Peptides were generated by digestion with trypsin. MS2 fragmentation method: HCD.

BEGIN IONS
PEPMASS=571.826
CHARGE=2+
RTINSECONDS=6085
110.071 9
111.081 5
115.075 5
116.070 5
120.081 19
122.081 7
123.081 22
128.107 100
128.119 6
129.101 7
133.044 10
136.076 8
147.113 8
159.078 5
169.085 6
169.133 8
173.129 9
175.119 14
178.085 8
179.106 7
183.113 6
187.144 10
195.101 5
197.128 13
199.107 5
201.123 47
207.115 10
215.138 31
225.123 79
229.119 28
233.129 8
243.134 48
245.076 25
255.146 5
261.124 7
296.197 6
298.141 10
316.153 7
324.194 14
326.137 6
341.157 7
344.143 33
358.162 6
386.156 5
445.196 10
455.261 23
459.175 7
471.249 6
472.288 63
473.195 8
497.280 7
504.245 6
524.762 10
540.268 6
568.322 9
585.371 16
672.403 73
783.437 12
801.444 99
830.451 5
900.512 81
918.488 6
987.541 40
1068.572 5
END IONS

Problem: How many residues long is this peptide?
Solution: 10 residues in total.

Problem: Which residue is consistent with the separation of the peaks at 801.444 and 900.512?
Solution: Gap of 99.068 observed, consistent with residue mass 99.068 for valine (V).

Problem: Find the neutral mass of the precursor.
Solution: 1141.637 Da, from (m/z − 1.00728) × 2.

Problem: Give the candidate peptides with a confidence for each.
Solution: (ac)-ISVESIPSLR (very likely)

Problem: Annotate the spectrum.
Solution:
a1: 128.107
y7: 801.444
y8: 900.512
b2-H2O: 225.123
y6: 672.403
y4: 472.288
b2: 243.134
internal SI: 201.123
y9: 987.541
a2: 215.138
internal VE: 229.119
y4-NH3: 455.261
y5: 585.371
b3-H2O: 324.194
y1: 175.119
y7-H2O: 783.437
internal SI-CO: 173.129
internal SI-H2O: 183.113
b5-H2O: 540.268
b4: 471.249

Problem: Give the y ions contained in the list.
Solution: y1, y4, y5, y6, y7, y8 and y9.